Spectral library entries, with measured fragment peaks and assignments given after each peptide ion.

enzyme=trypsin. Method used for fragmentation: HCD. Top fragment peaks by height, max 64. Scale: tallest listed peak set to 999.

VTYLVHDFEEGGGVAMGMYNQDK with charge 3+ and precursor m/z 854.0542
173.128 154 a2
175.090 104 int(AM-28)
189.069 58 int(MG)
201.123 170 b2
203.085 54 int(AM)
204.086 112
226.082 59
226.119 46
227.742 804
243.109 52 int(NQ)
243.144 59
253.093 130 int(HD)
260.106 84 int(AMG)
262.139 136 y2
278.113 44 int(YN)
346.176 148 b3-18
352.161 50 int(VHD)
364.185 59 b3
372.188 103 y3-18
373.171 154 y3-17
378.203 47 int(TYL)
390.199 106 y3
477.270 99 b4
487.215 70 y4-17
493.706 139 y8^2
504.241 284 y4
529.228 159 y9^2
617.291 48 b10^2
645.803 51 b11^2
658.246 46
667.304 341 y5
674.311 103 b12^2
688.826 45
693.819 86 b13-18^2
702.824 596 b13^2
713.397 50 b6
729.353 63
738.357 233
743.352 71 b14-18^2
752.359 461 b14^2
778.869 82 b15-18^2
787.877 490 b15^2
798.343 218 y6
828.425 93 b7
829.311 64
838.343 51 y7-17
848.050 54 parent-18^3
881.908 85 b17^2
975.496 93 b8
986.406 679 y8
1040.419 49 y9-17
1041.448 44
1057.443 999 y9
1104.536 169 b9
1180.518 51 y21^2
1204.525 48
1233.577 134 b10
1290.597 73 b11
1305.578 45
1347.623 98 b12
1386.637 46 b13-18
1404.642 593 b13
1503.712 184 b14
1574.742 94 b15
Probability correct: 99%